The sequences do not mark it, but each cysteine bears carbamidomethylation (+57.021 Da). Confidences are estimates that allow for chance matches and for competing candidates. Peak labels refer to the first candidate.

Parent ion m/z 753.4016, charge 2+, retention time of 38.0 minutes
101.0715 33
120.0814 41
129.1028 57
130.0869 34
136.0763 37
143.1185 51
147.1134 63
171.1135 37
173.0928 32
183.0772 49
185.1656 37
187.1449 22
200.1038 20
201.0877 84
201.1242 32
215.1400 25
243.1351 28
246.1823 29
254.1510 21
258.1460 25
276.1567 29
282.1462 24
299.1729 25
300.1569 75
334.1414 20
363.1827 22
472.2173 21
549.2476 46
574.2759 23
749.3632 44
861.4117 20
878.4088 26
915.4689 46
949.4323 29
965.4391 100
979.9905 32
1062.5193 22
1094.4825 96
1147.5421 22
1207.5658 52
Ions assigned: 147.1134 = y(1); 246.1823 = y(2); 472.2173 = b(4); 861.4117 = b(7); 1147.5421 = b(10); 574.2759 = b(10)(2+); 129.1028 = y(1)-H2O; 130.0869 = y(1)-NH3; 101.0715 = imm. Q; 120.0814 = imm. F
Top candidate: READEFITQGLVK
Probability: 90%
Modified residues: none
Chemical formula: C66H108N18O22
Calculated mass: 1504.7886 Da
Precursor error: +0.1 ppm
Matched intensity: 22%
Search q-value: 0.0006
Probably mixed in: EAVIESESLGEMGR [z=2] - 201.0877 = b(2); 300.1569 = b(3); 363.1827 = y(3); 549.2476 = y(5); 749.3632 = y(7); 878.4088 = y(8); 965.4391 = y(9); 1094.4825 = y(10); 1207.5658 = y(11)

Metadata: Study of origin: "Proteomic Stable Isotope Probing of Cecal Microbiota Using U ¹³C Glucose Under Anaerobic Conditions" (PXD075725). Recorded for this sample: organism: mouse cecal microbiota; treatment: 100% U-13C glucose labelling; medium: deoxygenated M9 medium with 0.3 g/L sodium thioglycolate; setting: anaerobic incubation. Proteins were proteolysed with trypsin. Instrument: Orbitrap Fusion Lumos; fragmentation: HCD.